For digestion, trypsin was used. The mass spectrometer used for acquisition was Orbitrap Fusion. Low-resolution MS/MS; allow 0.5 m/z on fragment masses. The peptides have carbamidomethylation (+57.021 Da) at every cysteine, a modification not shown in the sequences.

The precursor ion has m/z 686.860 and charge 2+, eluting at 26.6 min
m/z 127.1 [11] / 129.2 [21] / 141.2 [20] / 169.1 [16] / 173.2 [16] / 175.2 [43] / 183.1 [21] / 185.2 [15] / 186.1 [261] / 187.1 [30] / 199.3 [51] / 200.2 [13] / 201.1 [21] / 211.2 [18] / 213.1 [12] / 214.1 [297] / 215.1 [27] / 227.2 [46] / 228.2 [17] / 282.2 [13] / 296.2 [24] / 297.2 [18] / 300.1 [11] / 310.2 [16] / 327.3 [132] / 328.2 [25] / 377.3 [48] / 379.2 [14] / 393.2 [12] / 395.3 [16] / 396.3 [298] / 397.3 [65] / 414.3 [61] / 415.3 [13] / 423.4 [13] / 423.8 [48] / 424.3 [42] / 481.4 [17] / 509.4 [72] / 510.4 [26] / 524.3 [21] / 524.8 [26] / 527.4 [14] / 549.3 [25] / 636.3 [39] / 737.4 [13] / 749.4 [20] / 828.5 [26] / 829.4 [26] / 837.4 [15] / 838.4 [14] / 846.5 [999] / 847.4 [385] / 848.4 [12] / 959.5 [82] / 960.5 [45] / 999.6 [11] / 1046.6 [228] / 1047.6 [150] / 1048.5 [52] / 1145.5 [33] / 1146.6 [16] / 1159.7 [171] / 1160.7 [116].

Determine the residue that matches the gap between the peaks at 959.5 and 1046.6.
Here the gap is 87.1, a match for serine (S) with its residue mass of 87.0.

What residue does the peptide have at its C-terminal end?
Arginine, i.e. R.

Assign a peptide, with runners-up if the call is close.
NVLSIPISGDSDR
Certainty: 99%

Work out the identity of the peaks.
y1 = 175.2 | y3 = 377.3 | y5 = 549.3 | y6 = 636.3 | y7 = 749.4 | y8 = 846.5 | y8²⁺ = 423.8 | y9 = 959.5 | y10 = 1046.6 | y11 = 1159.7 | b2 = 214.1 | b3 = 327.3 | b4 = 414.3 | y8-H2O = 828.5 | y8-NH3 = 829.4 | b4-H2O = 396.3 | b5-H2O = 509.4 | a2 = 186.1 | b4 iso1 = 415.3 | y8 iso1 = 847.4 | y9 iso1 = 960.5 | y10 iso1 = 1047.6 | y11 iso1 = 1160.7